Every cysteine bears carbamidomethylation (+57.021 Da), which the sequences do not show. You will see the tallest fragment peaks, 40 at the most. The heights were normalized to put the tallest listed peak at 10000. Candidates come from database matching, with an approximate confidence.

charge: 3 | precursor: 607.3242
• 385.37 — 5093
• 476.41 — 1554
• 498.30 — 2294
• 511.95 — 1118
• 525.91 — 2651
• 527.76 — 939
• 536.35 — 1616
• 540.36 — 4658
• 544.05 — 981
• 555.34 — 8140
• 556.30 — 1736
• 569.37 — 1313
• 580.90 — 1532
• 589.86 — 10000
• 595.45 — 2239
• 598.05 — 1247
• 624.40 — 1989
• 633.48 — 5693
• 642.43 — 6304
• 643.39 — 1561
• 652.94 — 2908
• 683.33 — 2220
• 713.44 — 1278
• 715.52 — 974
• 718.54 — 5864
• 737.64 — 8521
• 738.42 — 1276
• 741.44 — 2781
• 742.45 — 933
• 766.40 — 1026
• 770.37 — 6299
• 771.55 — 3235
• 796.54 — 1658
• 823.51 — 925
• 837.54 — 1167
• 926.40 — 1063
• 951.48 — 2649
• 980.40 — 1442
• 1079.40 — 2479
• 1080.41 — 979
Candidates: {"VETIGDAYMVVSGLPIR": "good"}
Modifications: none; Molecular formula: C81H134N20O25S; Calculated monoisotopic mass: 1818.9550 Da; Error: -2.3 ppm; Matched intensity: 61%; Backbone bonds with an ion: 7 of 16; Precursor neutral mass: 1818.951 Da
Annotation:
385.37,y3
498.30,y4
540.36,b10++
555.34,y5
556.30,y5 M+1
580.90,b11-H2O++
589.86,b11++
624.40,y6-H2O or b12-H2O++
633.48,b12++
642.43,y6
643.39,y6 M+1
652.94,b13-H2O++
718.54,b14++
741.44,y7
742.45,y7 M+1
796.54,y15++
823.51,b16++ or y8-NH3
980.40,b9
1079.40,b10
1080.41,b10 M+1

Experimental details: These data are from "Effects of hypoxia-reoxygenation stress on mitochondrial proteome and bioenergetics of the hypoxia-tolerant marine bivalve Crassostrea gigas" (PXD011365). The sample comes from Magallana gigas. Protease used: trypsin. The fragment scans are low resolution (about ±0.5 m/z).